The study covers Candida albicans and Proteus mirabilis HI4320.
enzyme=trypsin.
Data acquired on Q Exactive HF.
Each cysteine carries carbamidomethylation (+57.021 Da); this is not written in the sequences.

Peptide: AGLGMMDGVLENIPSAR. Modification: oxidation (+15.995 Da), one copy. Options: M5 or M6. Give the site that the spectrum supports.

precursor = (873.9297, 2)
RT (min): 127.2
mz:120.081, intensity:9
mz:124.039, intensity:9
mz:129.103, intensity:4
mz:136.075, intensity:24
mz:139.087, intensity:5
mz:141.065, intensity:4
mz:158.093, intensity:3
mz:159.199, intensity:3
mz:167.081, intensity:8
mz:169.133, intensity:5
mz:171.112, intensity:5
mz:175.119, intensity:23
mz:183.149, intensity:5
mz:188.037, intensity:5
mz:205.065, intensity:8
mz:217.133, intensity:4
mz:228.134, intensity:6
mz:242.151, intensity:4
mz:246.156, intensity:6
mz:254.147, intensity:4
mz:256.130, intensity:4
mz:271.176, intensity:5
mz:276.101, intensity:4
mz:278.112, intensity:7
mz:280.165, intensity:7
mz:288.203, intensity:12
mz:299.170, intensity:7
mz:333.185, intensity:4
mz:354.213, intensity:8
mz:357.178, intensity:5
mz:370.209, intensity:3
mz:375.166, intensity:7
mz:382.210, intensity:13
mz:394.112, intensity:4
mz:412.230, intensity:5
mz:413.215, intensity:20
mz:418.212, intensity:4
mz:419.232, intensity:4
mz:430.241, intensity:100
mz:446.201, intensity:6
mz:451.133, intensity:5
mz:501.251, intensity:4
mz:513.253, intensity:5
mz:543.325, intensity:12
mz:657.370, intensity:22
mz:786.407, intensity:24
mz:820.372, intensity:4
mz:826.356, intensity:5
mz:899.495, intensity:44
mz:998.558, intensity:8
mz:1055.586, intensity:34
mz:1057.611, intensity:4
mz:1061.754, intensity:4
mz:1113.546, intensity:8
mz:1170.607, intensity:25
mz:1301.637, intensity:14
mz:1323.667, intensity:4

There is a fit between b(5)+ at 446.201 and y(12)+ at 1301.637 and M5, and none between b(5)+ at 446.201 and y(12)+ at 1301.637 and M6. Answer: M5 (AGLGM[Oxidation]MDGVLENIPSAR).

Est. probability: 98%
Fragment ions:
158.09 → y(1)-NH3+
171.11 → int GL
175.12 → y(1)+
205.07 → int GM[Oxidation]
228.13 → int NI
242.15 → b(3)+
246.16 → y(2)+
256.13 → int PSA
271.18 → a(4)+
299.17 → b(4)+
333.19 → y(3)+
357.18 → int LEN
382.21 → b(5)-CH4SO+
394.11 → int M[Oxidation]MD
412.23 → y(4)-H2O+
413.22 → y(4)-NH3+
418.21 → a(5)+
430.24 → y(4)+
446.20 → b(5)+
451.13 → int GM[Oxidation]MD
513.25 → b(6)-CH4SO+
543.33 → y(5)+
657.37 → y(6)+
786.41 → y(7)+
899.50 → y(8)+
998.56 → y(9)+
1055.59 → y(10)+
1170.61 → y(11)+
1301.64 → y(12)+